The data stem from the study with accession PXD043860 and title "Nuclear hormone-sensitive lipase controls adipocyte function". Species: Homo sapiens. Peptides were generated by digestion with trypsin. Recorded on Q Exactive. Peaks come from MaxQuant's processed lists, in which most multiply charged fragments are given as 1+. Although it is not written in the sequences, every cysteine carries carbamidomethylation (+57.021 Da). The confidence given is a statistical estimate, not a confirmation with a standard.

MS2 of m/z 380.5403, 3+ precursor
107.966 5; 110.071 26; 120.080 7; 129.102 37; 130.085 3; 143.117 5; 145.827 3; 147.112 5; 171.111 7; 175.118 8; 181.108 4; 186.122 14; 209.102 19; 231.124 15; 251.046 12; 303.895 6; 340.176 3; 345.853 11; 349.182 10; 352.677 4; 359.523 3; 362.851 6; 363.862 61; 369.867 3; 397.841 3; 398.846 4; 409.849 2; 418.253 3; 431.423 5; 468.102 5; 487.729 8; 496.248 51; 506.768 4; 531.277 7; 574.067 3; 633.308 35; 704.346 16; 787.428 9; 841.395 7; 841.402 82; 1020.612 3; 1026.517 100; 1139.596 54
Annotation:
175.12 → y1
349.18 → y3
496.25 → y4
633.31 → y5
704.35 → y6
352.68 → y6^2
841.40 → y7
1026.52 → y9
171.11 → b2
418.25 → b4-H2O
143.12 → a2
1139.60 → parent
181.11 → int. HA-CO
186.12 → int. GK
209.10 → int. HA
110.07 → imm H
120.08 → imm F
Candidate: LGKHAHFSSR
Confidence: confident, 99%
Mods: none | Precursor mass error: -0.4 ppm | Backbone bonds with an ion: 8 of 9 | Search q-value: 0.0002 | Taxon: Homo sapiens | Residues whose order the peaks leave open: none